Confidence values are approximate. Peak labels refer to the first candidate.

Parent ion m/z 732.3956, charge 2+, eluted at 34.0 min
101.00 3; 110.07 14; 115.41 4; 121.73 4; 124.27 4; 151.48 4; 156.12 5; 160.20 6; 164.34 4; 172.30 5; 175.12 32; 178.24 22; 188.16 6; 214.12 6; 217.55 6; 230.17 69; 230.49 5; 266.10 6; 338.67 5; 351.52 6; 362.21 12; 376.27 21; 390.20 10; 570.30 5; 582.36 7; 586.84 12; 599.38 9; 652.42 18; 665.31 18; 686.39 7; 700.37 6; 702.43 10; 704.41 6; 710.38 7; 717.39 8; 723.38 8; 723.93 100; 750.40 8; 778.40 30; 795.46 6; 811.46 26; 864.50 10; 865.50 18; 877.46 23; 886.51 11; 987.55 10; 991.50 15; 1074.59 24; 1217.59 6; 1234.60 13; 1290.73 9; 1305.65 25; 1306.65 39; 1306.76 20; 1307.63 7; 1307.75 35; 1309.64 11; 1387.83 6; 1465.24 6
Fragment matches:
y1: 175.12
whole tag: 230.17
a1: 362.21
b1: 390.20
y5-NH3: 570.30
b4: 665.31
y6: 686.39
precursor-H2O 2+: 723.38
a5: 750.40
b5: 778.40
b6: 877.46
y8: 886.51
y9: 987.55
b7: 991.50
y10: 1074.59
What it could be:
1) [TMT6plex]-C[Carbamidomethyl]STSIVNQAVR (prob. 99%)
Modified residues: a TMT 6/10/11-plex tag on the N-terminus and carbamidomethylation on C1
Calculated monoisotopic mass: 1462.7765 Da
Precursor error: +0.1 ppm
Share of listed intensity explained: 34%
Bond coverage: 8 of 10
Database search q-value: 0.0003
Order not fixed by the main ion series: Q8-V10

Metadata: Sample species: Felis catus. Experimental condition: material: kidney cortex. Protease used: trypsin. Measured on Orbitrap Fusion Lumos.